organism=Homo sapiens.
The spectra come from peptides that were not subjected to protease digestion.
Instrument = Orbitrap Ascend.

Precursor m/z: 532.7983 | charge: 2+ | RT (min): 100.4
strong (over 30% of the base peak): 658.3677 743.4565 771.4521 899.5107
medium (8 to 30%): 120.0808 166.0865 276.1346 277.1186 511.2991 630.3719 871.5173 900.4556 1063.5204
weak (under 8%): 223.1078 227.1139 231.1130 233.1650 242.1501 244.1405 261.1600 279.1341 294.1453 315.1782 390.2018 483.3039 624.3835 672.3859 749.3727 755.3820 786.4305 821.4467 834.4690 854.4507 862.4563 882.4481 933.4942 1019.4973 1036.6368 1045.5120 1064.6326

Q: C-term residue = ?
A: F, phenylalanine.

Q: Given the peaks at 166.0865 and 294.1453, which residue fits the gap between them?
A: With a residue mass of 128.0586, glutamine (Q) matches the gap of 128.0588.

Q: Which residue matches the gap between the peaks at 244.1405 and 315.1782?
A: A residue mass of 71.0371, that of alanine (A), matches the observed gap of 71.0377.

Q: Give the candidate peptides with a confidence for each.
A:
  SRAPVFLQF (confidence 99%)

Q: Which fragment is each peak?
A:
mz,ion
120.0808,imm(F)
166.0865,y1
227.1139,b2-17
233.1650,internal FL-28
242.1501,internal LQ
244.1405,b2
261.1600,internal FL
276.1346,y2-18
277.1186,y2-17
294.1453,y2
315.1782,b3
390.2018,y3-17
483.3039,a5
511.2991,b5
630.3719,a6
658.3677,b6
743.4565,a7
771.4521,b7
871.5173,a8
899.5107,b8

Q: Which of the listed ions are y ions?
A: y1 and y2.